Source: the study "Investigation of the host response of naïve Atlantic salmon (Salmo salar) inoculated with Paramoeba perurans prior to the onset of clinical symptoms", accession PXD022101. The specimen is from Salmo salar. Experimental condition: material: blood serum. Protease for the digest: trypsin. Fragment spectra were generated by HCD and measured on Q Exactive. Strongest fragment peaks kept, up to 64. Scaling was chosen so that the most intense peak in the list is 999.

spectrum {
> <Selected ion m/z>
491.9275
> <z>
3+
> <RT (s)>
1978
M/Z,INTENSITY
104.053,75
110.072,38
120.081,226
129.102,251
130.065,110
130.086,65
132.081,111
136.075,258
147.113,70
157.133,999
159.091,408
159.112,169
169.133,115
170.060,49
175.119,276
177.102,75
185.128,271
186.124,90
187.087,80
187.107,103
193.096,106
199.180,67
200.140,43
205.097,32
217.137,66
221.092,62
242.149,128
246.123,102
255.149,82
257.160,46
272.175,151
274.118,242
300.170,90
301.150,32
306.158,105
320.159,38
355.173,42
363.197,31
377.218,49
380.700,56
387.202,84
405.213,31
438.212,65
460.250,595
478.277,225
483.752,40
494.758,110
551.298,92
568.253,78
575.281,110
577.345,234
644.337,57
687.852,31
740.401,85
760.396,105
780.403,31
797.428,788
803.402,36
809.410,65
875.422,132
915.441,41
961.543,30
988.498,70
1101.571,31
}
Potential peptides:
- VSWLLDGKDPTSR (0.99)
Modifications: none | Molecular formula: C65H104N18O21 | Error: -1.1 ppm | Precursor neutral mass: 1472.761 Da | Order taken from the database: G7-K8, T11-S12
Fragment assignments:
159.09,imm. W
159.11,a_2
175.12,y_1
187.11,b_2
301.15,internal DGK
355.17,b_3-H2O
363.20,y_3
380.70,y_7++
387.20,internal SWL
438.21,y_8++
460.25,y_4
494.76,y_9++
551.30,y_10++
575.28,y_5
644.34,y_11++
687.85,y_12++
760.40,y_7
875.42,y_8
988.50,y_9